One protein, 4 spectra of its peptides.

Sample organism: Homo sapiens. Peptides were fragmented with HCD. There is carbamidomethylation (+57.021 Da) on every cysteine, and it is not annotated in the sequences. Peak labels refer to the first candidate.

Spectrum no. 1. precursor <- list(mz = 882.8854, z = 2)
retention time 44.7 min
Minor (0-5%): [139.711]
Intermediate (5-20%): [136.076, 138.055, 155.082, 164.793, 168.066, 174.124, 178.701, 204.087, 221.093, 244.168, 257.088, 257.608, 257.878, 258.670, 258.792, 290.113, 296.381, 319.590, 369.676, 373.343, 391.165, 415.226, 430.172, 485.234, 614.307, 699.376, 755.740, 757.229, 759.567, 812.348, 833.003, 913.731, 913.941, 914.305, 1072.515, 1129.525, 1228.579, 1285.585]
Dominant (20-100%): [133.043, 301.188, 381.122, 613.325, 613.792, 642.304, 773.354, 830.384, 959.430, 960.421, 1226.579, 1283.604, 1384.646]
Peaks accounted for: 244.168 (y2); 301.188 (y3); 415.226 (y4); 613.325 (y6); 773.354 (y7); 830.384 (y8); 959.430 (y9); 1072.515 (y10); 1129.525 (y11); 1226.579 (y12); 613.792 (y12^2+); 1283.604 (y13); 642.304 (y13^2+); 1384.646 (y14); 221.093 (b2); 381.122 (b3); 155.082 (int. GP); 133.043 (imm(C(cam))); 136.076 (imm(Y))
Suggested sequence: YGCTGPGLEGCPTNGPK, 0.99

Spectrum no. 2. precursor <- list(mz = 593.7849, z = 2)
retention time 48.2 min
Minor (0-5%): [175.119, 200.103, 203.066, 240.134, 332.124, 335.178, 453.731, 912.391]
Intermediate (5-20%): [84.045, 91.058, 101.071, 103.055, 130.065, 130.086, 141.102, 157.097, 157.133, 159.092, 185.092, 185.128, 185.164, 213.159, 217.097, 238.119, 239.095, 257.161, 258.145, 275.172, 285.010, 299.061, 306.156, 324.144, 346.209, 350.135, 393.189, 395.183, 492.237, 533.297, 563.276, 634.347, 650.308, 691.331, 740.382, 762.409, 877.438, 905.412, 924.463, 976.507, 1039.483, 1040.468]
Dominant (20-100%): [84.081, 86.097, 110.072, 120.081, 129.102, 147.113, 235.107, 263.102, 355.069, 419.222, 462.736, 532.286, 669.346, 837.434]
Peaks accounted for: 147.113 (y1); 275.172 (y2); 346.209 (y3); 532.286 (y4); 669.346 (y5); 335.178 (y5^2+); 740.382 (y6); 837.434 (y7); 419.222 (y7^2+); 924.463 (y8); 462.736 (y8^2+); 1039.483 (y9); 263.102 (b2); 350.135 (b3); 912.391 (b8); 1040.468 (b9); 129.102 (y1-H2O); 130.086 (y1-NH3); 257.161 (y2-H2O); 258.145 (y2-NH3); 453.731 (y8-H2O^2+); 332.124 (b3-H2O); 235.107 (a2); 157.097 (int. SP-CO); 185.092 (int. SP); 200.103 (int. AQ); 203.066 (int. DS); 306.156 (int. PAH); 324.144 (int. HW); 393.189 (int. SPAH); 395.183 (int. AHW); 492.237 (int. PAHW); 563.276 (int. PAHWA); 691.331 (int. PAHWAQ); 84.045 (imm(Q-NH3)); 84.081 (imm(K-NH3)); 101.071 (imm(Q)); 110.072 (imm(H)); 120.081 (imm(F)); 159.092 (imm(W))
Suggested sequence: FDSPAHWAQK, 0.99

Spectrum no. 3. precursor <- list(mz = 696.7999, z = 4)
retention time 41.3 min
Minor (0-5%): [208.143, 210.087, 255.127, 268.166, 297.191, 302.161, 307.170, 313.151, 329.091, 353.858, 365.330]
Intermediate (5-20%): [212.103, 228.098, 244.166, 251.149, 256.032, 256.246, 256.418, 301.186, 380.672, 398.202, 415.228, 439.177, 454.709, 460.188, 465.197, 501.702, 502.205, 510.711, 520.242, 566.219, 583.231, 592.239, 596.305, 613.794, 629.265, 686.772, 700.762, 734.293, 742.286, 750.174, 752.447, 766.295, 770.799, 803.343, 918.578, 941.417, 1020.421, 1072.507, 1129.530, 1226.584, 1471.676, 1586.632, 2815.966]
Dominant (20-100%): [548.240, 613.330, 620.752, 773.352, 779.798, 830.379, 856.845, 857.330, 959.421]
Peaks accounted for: 244.166 (y2); 301.186 (y3); 415.228 (y4); 613.330 (y6); 307.170 (y6^2+); 773.352 (y7); 830.379 (y8); 959.421 (y9); 1072.507 (y10); 1129.530 (y11); 1226.584 (y12); 613.794 (y12^2+); 251.149 (b2); 548.240 (b4); 460.188 (b7^2+); 1020.421 (b8); 510.711 (b8^2+); 592.239 (b9^2+); 620.752 (b10^2+); 700.762 (b11^2+); 779.798 (b13^2+); 856.845 (b15^2+); 398.202 (y4-NH3); 596.305 (y6-NH3); 941.417 (y9-H2O); 501.702 (b8-H2O^2+); 502.205 (b8-NH3^2+); 583.231 (b9-H2O^2+); 742.286 (b12-H2O^2+); 770.799 (b13-H2O^2+); 520.242 (a4); 212.103 (int. PN); 268.166 (int. PGL); 313.151 (int. PTN)
Suggested sequence: HLCHPNCTYGCTGPGLEGCPTNGPK, 0.99

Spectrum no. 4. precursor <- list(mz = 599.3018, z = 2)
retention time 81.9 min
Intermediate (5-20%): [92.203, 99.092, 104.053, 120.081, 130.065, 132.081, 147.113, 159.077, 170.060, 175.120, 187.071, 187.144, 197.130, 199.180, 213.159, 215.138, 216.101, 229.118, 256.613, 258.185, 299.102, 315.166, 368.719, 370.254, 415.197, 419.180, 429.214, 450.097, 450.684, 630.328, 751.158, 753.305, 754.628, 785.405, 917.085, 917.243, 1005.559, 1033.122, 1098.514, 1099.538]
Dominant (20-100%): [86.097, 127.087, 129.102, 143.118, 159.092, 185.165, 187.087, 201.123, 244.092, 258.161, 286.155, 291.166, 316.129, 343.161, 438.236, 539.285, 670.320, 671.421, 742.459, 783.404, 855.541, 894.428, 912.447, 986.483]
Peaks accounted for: 147.113 (y1); 291.166 (y3); 438.236 (y4); 539.285 (y5); 670.320 (y6); 783.404 (y7); 912.447 (y8); 1098.514 (y9); 286.155 (b2); 415.197 (b3); 129.102 (y1-H2O); 894.428 (y8-H2O); 258.161 (a2); 429.214 (int. WEL); 86.097 (imm(L/I)); 104.053 (imm(M)); 120.081 (imm(F)); 159.092 (imm(W))
Suggested sequence: VWELMTFGSK, 0.99

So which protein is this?
Epidermal growth factor receptor (EGFR, P00533).

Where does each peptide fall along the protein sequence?
HLCHPNCTYGCTGPGLEGCPTNGPK (618-642), YGCTGPGLEGCPTNGPK (626-642), VWELMTFGSK (904-913), FDSPAHWAQK (1151-1160).

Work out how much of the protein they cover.
Residues covered: 45; residues in the protein: 1210; coverage: 4%.